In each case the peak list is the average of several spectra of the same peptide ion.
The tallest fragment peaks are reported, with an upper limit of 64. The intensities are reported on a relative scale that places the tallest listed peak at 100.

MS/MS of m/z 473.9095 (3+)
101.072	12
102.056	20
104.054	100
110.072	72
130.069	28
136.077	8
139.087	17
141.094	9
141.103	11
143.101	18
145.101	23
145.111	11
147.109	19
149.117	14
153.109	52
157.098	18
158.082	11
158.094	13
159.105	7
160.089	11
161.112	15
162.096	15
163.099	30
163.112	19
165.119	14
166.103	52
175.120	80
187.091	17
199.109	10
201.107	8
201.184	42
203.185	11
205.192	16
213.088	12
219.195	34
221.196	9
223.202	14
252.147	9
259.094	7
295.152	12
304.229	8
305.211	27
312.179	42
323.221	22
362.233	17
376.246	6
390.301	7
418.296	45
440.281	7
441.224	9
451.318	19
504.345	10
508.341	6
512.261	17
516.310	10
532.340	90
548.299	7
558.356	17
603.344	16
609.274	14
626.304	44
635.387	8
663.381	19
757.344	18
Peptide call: (itraq8)-LNMMNAEHR
Estimated confidence: 99%
Alternative assignments: none in contention
Molecular formula: C51[13C]7H98N19[15N]O17S2; Calculated mass: 1418.7065 Da; Intensity explained: 47%; Taxon: Escherichia coli
Labelled peaks:
immonium E	102.056
immonium M	104.054
immonium H	110.072
y1-NH3	158.094
y1	175.120
y2-NH3	295.152
intact tag	305.211
y2	312.179
a1	390.301
b1	418.296
y3	441.224
a2	504.345
y4	512.261
b2	532.340
y5-NH3	609.274
y5	626.304
a3	635.387
b3	663.381
y6	757.344

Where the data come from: Biological source: Escherichia coli. The spectra were recorded with HCD fragmentation.